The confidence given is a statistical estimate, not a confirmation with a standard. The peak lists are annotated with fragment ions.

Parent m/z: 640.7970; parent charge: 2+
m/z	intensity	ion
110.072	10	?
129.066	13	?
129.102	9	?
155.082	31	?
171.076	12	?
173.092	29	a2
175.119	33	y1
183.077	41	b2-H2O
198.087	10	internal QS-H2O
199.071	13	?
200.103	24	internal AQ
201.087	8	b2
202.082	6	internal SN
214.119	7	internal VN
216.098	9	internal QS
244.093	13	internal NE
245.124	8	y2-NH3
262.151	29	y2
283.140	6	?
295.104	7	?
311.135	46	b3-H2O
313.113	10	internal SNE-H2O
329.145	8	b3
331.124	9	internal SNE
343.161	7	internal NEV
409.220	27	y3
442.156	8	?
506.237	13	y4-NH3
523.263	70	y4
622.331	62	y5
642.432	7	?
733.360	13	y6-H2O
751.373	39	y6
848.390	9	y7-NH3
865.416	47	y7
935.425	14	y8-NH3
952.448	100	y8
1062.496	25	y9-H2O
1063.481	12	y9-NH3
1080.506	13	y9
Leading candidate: EAQSNEVNFSR (firm)
PTMs: none | Calculated monoisotopic mass: 1279.5793 Da | Intensity explained: 86%

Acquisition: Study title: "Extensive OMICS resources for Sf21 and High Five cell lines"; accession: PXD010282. The study's record names Spodoptera frugiperda and Trichoplusia ni. Sample conditions: strain: Sf21; material: cells; extract: tryptic peptides, high pH reversed-phase prefractionated; method: MaxQuant Andromeda peak list, HCD FTMS. Protease used: trypsin. Note that fragments of known charge are reported as if singly charged.